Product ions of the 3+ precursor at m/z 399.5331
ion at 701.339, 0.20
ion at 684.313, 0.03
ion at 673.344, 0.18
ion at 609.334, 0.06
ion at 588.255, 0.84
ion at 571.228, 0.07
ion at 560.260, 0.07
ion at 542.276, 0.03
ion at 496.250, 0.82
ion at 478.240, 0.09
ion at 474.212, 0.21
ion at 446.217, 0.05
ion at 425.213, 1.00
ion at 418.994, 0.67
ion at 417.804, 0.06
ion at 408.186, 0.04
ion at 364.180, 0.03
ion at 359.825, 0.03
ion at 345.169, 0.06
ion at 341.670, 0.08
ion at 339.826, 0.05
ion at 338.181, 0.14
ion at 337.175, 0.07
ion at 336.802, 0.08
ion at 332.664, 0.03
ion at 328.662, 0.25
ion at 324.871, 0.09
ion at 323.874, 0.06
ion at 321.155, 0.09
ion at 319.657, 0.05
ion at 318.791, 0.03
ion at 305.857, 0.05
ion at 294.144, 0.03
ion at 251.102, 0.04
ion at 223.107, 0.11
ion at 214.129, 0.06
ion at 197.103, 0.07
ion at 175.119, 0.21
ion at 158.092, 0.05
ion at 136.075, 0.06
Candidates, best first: {"GRMENLASYR": "99%"}
Mods: none; Intensity explained: 73%; Bond coverage: 8 of 9; Neutral mass: 1195.577 Da; Order taken from the database: G1-R2
Assignments:
* 425.213 = y3
* 588.255 = b5
* 496.250 = y4
* 175.119 = y1
* 474.212 = b4
* 701.339 = b6
* 673.344 = a6
* 338.181 = y2
* 223.107 = int(SY-CO)
* 478.240 = y4-H2O
* 321.155 = y2-NH3
* 560.260 = a5
* 197.103 = b2-NH3
* 571.228 = b5-NH3
* 345.169 = b3
* 136.075 = Y immonium
* 214.129 = b2
* 609.334 = y5
* 446.217 = a4
* 158.092 = y1-NH3
* 408.186 = y3-NH3
* 251.102 = int(SY)
* 684.313 = b6-NH3

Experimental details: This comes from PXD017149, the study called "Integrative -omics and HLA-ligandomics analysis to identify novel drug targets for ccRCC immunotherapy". The sample was obtained from Homo sapiens. Sample details: material: tumor tissue; clinical group: clear cell renal cell carcinoma; extract: HLA class I peptides (W6/32 immunoprecipitation). There was no protease digestion in this experiment. The mass spectrometer used was LTQ Orbitrap, with HCD as the fragmentation method.